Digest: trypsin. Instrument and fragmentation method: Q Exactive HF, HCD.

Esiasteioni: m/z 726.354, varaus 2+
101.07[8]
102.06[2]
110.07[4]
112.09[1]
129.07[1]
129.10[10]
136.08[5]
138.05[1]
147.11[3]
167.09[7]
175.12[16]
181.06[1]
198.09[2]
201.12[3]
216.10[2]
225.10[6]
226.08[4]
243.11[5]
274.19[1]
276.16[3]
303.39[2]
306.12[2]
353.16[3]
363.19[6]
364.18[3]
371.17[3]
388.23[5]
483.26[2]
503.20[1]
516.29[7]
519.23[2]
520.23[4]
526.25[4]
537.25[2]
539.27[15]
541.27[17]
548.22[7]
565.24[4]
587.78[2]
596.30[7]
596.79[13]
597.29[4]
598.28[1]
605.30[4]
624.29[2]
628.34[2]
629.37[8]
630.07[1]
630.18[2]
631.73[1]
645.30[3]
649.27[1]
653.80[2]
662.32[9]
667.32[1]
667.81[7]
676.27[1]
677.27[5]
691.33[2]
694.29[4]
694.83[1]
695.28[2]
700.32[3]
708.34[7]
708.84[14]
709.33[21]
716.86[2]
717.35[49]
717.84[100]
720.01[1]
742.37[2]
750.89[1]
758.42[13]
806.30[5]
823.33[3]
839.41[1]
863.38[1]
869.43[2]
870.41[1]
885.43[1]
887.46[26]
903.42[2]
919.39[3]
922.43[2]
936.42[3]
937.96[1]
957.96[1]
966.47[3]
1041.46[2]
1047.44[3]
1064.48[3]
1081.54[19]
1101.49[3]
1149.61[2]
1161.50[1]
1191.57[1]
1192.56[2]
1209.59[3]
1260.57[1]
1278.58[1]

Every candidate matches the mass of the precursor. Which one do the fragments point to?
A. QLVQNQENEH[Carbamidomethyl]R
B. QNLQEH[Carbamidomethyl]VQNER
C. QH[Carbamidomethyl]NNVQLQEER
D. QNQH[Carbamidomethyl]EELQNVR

The answer is D. The counts of b and y ions that match are 3 for A, 6 for B, 2 for C and 18 for D.

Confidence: fairly high, 90%
Fragment matches:
717.84 p-17^2
717.35 p-18^2
887.46 y7
1081.54 y8
541.27 y8^2
175.12 y1
596.79 y9-17^2
758.42 y6
662.32 y10^2
629.37 y5
101.07 a1
596.30 y9-18^2
516.29 y4
548.22 b4-17
225.10 b2-18
388.23 y3
677.27 b5-17
243.11 b2
806.30 b6-17
226.08 b2-17
110.07 imm. H
565.24 b4
694.29 b5
605.30 y9^2
919.39 b7-17
353.16 b3-18
1047.44 b8-17
371.17 b3
1064.48 b8
936.42 b7
823.33 b6
537.25 a4
102.06 imm. E
274.19 y2
676.27 b5-18
1260.57 b10-17
112.09 imm. R-17